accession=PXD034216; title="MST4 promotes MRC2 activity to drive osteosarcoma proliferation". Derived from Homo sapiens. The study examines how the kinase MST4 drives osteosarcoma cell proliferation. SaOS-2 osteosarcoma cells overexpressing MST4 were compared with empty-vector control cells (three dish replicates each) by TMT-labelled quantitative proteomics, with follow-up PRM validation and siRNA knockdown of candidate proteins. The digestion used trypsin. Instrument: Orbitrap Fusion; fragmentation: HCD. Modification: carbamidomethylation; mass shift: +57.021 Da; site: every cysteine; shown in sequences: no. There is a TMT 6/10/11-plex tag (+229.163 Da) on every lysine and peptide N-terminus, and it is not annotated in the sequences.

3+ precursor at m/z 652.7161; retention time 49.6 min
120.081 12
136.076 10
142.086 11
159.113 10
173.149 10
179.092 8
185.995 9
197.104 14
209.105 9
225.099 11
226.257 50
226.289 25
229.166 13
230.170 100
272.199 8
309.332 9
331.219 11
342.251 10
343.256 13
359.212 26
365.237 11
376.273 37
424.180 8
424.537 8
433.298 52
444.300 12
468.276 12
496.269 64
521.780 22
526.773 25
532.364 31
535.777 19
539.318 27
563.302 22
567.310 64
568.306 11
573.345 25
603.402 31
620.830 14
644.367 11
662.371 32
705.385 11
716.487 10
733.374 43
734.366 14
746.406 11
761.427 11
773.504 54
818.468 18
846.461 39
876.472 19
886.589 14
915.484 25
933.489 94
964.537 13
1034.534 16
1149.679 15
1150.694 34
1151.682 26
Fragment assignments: y1 +K 376.273; y2 +G 433.298; y3 +V 532.364; y4 +A 603.402; y5 +L 716.487; y6 +G 773.504; y7 +I 886.589; b1 +T 331.219; b2 +I 444.300; b3 +E 573.345; b4 +C 733.374; b5 +I 846.461; b6 +S 933.489; b7^2 +H 535.777; b9^2 +IG 620.830; b6-H2O 915.484; b7-H2O^2 526.773; a5 818.468; whole tag 230.170
Putative IDs:
* TIECISHIGLAVGK (99%)
Modifications: only the fixed ones; Elemental formula: C81[13C]8H152N20[15N]2O24S; Calculated monoisotopic mass: 1955.1280 Da; Error: -0.8 ppm; Share of listed intensity explained: 48%; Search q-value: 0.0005; Protein match: Ran-binding protein 6 (RANBP6, O60518); Position in protein: 565-578; Neutral mass: 1955.126 Da; Residues whose order the peaks leave open: none